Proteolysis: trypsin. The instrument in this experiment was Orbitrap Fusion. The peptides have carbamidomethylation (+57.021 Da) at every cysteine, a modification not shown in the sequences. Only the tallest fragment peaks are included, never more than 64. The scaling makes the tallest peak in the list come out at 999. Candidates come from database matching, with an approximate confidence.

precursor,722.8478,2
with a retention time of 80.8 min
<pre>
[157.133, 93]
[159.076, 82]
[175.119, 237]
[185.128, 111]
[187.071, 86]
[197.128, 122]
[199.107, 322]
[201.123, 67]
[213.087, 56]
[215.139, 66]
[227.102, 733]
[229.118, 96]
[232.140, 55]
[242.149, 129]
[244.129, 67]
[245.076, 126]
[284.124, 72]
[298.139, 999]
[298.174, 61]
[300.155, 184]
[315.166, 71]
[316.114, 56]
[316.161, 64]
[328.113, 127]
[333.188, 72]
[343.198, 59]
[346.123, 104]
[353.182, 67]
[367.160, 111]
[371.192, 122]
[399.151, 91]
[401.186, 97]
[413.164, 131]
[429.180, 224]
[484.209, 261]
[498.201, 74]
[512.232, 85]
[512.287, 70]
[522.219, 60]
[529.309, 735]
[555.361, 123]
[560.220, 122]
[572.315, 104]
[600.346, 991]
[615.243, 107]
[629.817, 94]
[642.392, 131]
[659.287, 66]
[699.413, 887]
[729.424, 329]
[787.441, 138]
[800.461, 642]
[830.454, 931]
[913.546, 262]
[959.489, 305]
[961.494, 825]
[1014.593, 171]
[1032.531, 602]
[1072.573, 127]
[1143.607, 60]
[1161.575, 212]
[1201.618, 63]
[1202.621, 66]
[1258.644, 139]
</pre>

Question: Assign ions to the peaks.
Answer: 175.119 -> y1; 232.140 -> y2; 333.188 -> y3; 529.309 -> y5; 600.346 -> y6; 699.413 -> y7; 830.454 -> y8; 961.494 -> y9; 1032.531 -> y10; 1161.575 -> y11; 629.817 -> y12^2+; 187.071 -> b2; 284.124 -> b3; 413.164 -> b4; 615.243 -> b6; 316.161 -> y3-NH3; 512.287 -> y5-NH3; 159.076 -> a2; 197.128 -> int PV; 199.107 -> int PE-CO; 201.123 -> int VT; 227.102 -> int PE; 298.139 -> int APE; 298.174 -> int PVT; 429.180 -> int PEAM; 560.220 -> int PEAMM; 659.287 -> int PEAMMV

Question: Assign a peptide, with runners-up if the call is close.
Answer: DAPEAMMVAPVTGR
Conf.: 0.99
Probable second peptide in the scan: LADETIASSPLAVR [z=2] - 185.128 -> b2; 300.155 -> b3; 555.361 -> y5; 642.392 -> y6; 729.424 -> y7; 800.461 -> y8; 913.546 -> y9; 1014.593 -> y10